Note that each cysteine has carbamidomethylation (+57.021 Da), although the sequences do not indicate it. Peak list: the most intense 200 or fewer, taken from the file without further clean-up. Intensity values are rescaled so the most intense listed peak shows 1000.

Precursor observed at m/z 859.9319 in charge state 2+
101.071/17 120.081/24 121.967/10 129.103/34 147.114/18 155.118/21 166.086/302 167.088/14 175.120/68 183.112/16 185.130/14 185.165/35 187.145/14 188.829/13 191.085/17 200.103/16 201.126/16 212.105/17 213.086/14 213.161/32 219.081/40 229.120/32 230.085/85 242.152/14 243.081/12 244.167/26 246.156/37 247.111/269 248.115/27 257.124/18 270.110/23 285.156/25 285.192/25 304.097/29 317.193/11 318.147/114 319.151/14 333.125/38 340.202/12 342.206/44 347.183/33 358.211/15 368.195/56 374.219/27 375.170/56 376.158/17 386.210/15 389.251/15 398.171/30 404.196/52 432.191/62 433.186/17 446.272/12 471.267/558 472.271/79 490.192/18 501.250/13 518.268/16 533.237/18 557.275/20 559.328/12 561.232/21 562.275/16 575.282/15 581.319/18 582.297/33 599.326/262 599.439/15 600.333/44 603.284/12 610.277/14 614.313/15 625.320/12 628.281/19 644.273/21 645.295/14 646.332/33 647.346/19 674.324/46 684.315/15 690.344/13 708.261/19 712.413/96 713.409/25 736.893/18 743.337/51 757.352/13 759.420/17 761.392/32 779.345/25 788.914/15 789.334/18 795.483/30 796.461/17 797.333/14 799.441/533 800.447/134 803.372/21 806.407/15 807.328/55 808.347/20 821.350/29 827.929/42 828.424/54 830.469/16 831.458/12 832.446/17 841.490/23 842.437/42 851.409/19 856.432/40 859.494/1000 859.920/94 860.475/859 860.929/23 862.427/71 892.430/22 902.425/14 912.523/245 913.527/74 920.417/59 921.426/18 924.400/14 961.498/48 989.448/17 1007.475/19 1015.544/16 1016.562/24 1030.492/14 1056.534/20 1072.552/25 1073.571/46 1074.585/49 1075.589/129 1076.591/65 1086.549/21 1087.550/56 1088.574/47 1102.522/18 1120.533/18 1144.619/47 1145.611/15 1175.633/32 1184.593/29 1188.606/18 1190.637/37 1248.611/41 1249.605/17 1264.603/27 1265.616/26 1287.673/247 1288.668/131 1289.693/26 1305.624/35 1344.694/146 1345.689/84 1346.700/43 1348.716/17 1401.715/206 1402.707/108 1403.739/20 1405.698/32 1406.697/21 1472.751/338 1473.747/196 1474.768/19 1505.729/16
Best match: VM[Oxidation]AGGPDYISIQPGAAR
Confidence in the match: very high
Chemical formula: C74H119N21O24S
Matched intensity: 53%
Observed mass: 1717.849 Da
Peaks accounted for: 101.07 -> immonium Q, 175.12 -> y1, 183.11 -> b2-CH4SO, 191.09 -> M[Oxidation]A-CO internal, 200.10 -> GAA internal, 212.11 -> GGP internal, 213.09 -> PD internal, 219.08 -> M[Oxidation]A internal, 242.15 -> IQ internal, 246.16 -> y2, 247.11 -> b2, 248.12 -> b2 M+1, 270.11 -> GPD internal, 317.19 -> y3, 318.15 -> b3, 319.15 -> b3 M+1, 333.13 -> M[Oxidation]AGG internal, 368.20 -> b5-CH4SO, 374.22 -> y4, 375.17 -> b4, 404.20 -> a5, 432.19 -> b5, 471.27 -> y5, 472.27 -> y5 M+1, 582.30 -> y6-NH3, 599.33 -> y6, 600.33 -> y6 M+1, 644.27 -> b7, 712.41 -> y7, 743.34 -> b8-CH4SO, 779.35 -> a8, 789.33 -> b8-H2O, 799.44 -> y8, 800.45 -> y8 M+1, 807.33 -> b8, 827.93 -> p-CH4SO++, 828.42 -> p-CH4SO++ M+1, 851.41 -> p-NH3++, 892.43 -> a9, 912.52 -> y9, 913.53 -> y9 M+1, 920.42 -> b9, 921.43 -> b9 M+1, 989.45 -> b10-H2O, 1056.53 -> b11-CH4SO, 1075.59 -> y10, 1076.59 -> y10 M+1, 1102.52 -> b11-H2O, 1120.53 -> b11, 1184.59 -> b12-CH4SO, 1287.67 -> y12, 1288.67 -> y12 M+1, 1344.69 -> y13, 1345.69 -> y13 M+1, 1346.70 -> y13 M+2, 1401.72 -> y14, 1402.71 -> y14 M+1, 1472.75 -> y15, 1473.75 -> y15 M+1

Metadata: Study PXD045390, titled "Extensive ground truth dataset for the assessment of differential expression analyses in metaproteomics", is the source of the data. The peptides come from proteins digested with trypsin. The instrument was Orbitrap Exploris 480, and the fragmentation method was HCD.